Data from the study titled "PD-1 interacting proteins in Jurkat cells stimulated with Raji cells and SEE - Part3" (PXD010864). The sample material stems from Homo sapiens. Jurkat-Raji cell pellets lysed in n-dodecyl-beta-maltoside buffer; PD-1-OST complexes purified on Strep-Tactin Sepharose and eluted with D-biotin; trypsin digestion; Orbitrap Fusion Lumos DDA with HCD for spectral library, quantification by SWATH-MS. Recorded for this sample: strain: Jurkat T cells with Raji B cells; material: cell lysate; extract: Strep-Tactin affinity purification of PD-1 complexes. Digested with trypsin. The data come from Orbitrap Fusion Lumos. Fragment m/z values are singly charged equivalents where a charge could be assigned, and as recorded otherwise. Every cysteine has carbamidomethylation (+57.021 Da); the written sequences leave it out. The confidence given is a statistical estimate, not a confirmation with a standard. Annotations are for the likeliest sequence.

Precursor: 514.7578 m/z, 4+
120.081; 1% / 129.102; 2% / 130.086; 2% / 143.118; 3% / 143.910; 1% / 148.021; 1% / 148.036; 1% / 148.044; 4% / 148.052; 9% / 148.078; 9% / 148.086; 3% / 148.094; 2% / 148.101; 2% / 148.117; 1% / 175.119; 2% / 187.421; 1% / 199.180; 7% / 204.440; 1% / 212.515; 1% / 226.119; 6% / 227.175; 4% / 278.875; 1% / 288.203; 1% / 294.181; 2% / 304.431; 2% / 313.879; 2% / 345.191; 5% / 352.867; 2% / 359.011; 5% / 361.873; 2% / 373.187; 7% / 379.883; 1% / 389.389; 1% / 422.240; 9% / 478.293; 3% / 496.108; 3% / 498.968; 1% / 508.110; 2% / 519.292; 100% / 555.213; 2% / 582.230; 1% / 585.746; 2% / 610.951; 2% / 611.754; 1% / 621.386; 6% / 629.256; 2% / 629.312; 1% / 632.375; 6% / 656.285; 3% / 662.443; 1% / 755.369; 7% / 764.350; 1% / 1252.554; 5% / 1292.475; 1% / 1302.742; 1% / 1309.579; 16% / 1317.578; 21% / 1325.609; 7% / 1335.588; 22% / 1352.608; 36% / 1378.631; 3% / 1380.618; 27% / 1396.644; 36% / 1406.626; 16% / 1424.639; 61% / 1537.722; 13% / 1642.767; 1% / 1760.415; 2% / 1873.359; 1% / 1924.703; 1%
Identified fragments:
- immonium F, 120.081
- y_1-H2O, 129.102
- y_1-NH3, 130.086
- a_2, 199.180
- int(PGA), 226.119
- b_2, 227.175
- y_2, 294.181
- int(PGAF), 373.187
- y_4, 422.240
- y_5, 519.292
- y_6, 632.375
- y_15-NH3++, 764.350
- b_12, 1252.554
- y_13, 1317.578
- b_13-H2O, 1335.588
- a_14, 1396.644
- b_14-H2O, 1406.626
- b_14, 1424.639
- b_15, 1537.722
Assignment: IIGLDQVAGMSETALPGAFK + a calcium ion in place of two protons (+37.947 Da) (site open) (40%) or other (60%)
Neutral mass: 2055.002 Da